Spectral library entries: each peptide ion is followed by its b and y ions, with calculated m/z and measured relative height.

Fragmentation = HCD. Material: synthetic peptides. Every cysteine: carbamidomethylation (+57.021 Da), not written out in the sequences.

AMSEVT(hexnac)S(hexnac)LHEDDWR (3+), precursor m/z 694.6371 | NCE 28
175.119 5 y1
203.085 20 b2
290.117 6 b3
361.198 100 y2
419.159 11 b4
476.225 11 y3
518.228 6 b5
591.252 7 y4
681.808 1 b9²⁺
720.295 12 y5
857.354 34 y6
970.438 11 y7
1260.549 2 y8
1362.609 5 b9

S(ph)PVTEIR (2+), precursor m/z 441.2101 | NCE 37
175.119 21 y1
265.058 1 b2
288.203 52 y2
357.711 4 y6²⁺
364.127 1 b3
417.246 10 y3
518.293 100 y4
617.362 38 y5
714.414 9 y6

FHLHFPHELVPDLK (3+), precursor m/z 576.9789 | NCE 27
147.113 23 y1
260.197 100 y2
285.135 61 b2
398.219 30 b3
458.732 13 b7²⁺
472.277 22 y4
475.769 7 y8²⁺
523.254 38 b8²⁺
524.295 14 y9²⁺
535.278 9 b4
579.796 67 b9²⁺
597.830 9 y10²⁺
629.330 72 b10²⁺
666.359 22 y11²⁺
682.346 11 b5
684.429 9 y6
722.901 51 y12²⁺
735.370 61 b12²⁺
791.430 2 y13²⁺
791.912 6 b13²⁺
813.472 13 y7
950.531 5 y8
1047.583 19 y9
1158.584 2 b9
1194.652 5 y10
1257.653 7 b10